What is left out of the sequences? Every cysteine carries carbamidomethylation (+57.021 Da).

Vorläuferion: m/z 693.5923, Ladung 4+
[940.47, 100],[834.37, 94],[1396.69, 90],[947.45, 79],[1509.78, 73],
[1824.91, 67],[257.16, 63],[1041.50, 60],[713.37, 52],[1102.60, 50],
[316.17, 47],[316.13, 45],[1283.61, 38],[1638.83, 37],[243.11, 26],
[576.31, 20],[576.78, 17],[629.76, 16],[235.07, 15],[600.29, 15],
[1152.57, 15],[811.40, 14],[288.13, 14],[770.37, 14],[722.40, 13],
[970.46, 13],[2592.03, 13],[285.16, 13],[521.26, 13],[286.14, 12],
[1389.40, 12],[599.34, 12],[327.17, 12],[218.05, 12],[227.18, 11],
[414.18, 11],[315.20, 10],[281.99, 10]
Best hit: SM[+15.9949]GGKEDLIWELLNQAQEHFGKD[-18.0106]K (35%)
Measured neutral mass: 2770.340 Da
Marked peaks: 576.31 is y5, 713.37 is y6, 970.46 is y8, 1041.50 is y9, 521.26 is y9^2, 1283.61 is y11, 1396.69 is y12, 1509.78 is y13, 1638.83 is y14, 1824.91 is y15, 235.07 is b2, 834.37 is b8, 947.45 is b9, 576.78 is y10-17^2, 811.40 is y14-17^2, 770.37 is b8-64, 227.18 is int LI, 243.11 is int NQ, 288.13 is int WE-28, 316.13 is int WE

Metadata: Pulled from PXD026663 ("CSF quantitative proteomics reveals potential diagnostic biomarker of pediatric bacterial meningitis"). Species: Homo sapiens. Label-free proteomics of cerebrospinal fluid from children with bacterial meningitis, viral meningitis and non-infected hospital controls. The aim is to find proteins that distinguish bacterial meningitis from the other groups as diagnostic biomarkers. Conditions of this sample: material: cerebrospinal fluid. The proteins were cleaved with trypsin. Mass spectrometer: Q Exactive. Fragments with a clear isotope pattern were recalculated as singly charged ions.